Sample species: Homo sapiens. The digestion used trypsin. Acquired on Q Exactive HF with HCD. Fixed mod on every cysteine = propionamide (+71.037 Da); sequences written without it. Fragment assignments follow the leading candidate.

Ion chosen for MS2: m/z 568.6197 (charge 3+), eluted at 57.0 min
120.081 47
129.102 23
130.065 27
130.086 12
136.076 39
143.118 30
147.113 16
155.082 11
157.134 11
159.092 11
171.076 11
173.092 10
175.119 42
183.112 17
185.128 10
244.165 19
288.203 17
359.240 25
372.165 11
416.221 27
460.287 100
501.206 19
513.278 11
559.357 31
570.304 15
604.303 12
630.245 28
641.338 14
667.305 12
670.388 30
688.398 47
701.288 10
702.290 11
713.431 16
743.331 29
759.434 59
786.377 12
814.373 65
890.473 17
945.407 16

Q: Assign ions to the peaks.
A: 120.081 [Imm-F]; 155.082 [TA-H2O internal]; 157.134 [IA-CO internal]; 173.092 [TA internal]; 175.119 [y1]; 185.128 [IA internal]; 288.203 [y2]; 359.240 [y3]; 372.165 [b3]; 460.287 [y4]; 501.206 [b4]; 559.357 [y5]; 630.245 [b5]; 670.388 [y6-H2O]; 688.398 [y6]; 743.331 [b6]; 759.434 [y7]; 786.377 [a7]; 814.373 [b7]; 890.473 [y8]; 945.407 [b8]

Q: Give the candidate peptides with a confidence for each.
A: FSHEEIAMAT[Formyl]VTALR (prob. 90%)

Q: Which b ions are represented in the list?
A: b3, b4, b5, b6, b7 and b8.

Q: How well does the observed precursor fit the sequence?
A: Theoretical m/z = 568.6189, thus error = +1.4 ppm.